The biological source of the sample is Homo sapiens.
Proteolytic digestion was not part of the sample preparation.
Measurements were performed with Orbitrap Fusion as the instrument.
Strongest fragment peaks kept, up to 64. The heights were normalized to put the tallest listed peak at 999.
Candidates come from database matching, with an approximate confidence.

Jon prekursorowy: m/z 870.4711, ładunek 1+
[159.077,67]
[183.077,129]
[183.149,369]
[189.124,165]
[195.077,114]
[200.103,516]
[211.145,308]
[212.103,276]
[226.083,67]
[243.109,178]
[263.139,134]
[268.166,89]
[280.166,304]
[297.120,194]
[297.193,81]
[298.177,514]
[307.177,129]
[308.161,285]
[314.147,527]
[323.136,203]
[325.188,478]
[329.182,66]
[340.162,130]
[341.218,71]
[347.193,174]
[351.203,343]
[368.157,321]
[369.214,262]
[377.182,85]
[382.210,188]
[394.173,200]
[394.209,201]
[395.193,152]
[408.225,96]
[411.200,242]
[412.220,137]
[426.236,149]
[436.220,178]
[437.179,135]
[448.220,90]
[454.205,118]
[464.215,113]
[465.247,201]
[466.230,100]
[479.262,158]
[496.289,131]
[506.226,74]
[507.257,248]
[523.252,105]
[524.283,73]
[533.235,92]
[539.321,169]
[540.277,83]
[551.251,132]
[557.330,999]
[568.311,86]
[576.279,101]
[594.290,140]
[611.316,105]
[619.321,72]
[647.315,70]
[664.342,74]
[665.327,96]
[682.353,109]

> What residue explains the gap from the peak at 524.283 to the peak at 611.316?
The residue matching the gap of 87.033 is serine (S), residue mass 87.032.

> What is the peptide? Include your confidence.
AQNPLSAGL
Match probability: 95%

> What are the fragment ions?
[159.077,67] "unassigned"
[183.077,129] "unassigned"
[183.149,369] "unassigned"
[189.124,165] "y2"
[195.077,114] "unassigned"
[200.103,516] "b2"
[211.145,308] "unassigned"
[212.103,276] "unassigned"
[226.083,67] "unassigned"
[243.109,178] "unassigned"
[263.139,134] "unassigned"
[268.166,89] "unassigned"
[280.166,304] "internal PLS-H2O"
[297.120,194] "unassigned"
[297.193,81] "unassigned"
[298.177,514] "internal PLS"
[307.177,129] "unassigned"
[308.161,285] "unassigned"
[314.147,527] "b3"
[323.136,203] "unassigned"
[325.188,478] "internal NPL"
[329.182,66] "y4-H2O"
[340.162,130] "internal QNP"
[341.218,71] "unassigned"
[347.193,174] "y4"
[351.203,343] "unassigned"
[368.157,321] "unassigned"
[369.214,262] "internal PLSA"
[377.182,85] "unassigned"
[382.210,188] "unassigned"
[394.173,200] "b4-NH3"
[394.209,201] "unassigned"
[395.193,152] "unassigned"
[408.225,96] "unassigned"
[411.200,242] "b4"
[412.220,137] "internal NPLS"
[426.236,149] "internal PLSAG"
[436.220,178] "unassigned"
[437.179,135] "unassigned"
[448.220,90] "unassigned"
[454.205,118] "unassigned"
[464.215,113] "unassigned"
[465.247,201] "unassigned"
[466.230,100] "unassigned"
[479.262,158] "unassigned"
[496.289,131] "a5"
[506.226,74] "unassigned"
[507.257,248] "b5-NH3"
[523.252,105] "unassigned"
[524.283,73] "b5"
[533.235,92] "unassigned"
[539.321,169] "y6-H2O"
[540.277,83] "unassigned"
[551.251,132] "unassigned"
[557.330,999] "y6"
[568.311,86] "unassigned"
[576.279,101] "unassigned"
[594.290,140] "b6-NH3"
[611.316,105] "b6"
[619.321,72] "unassigned"
[647.315,70] "unassigned"
[664.342,74] "b7-H2O"
[665.327,96] "b7-NH3"
[682.353,109] "b7"

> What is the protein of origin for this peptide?
Dynactin subunit 2 (DCTN2, Q13561), residues 244 to 252.

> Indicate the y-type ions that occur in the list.
y2, y4 and y6.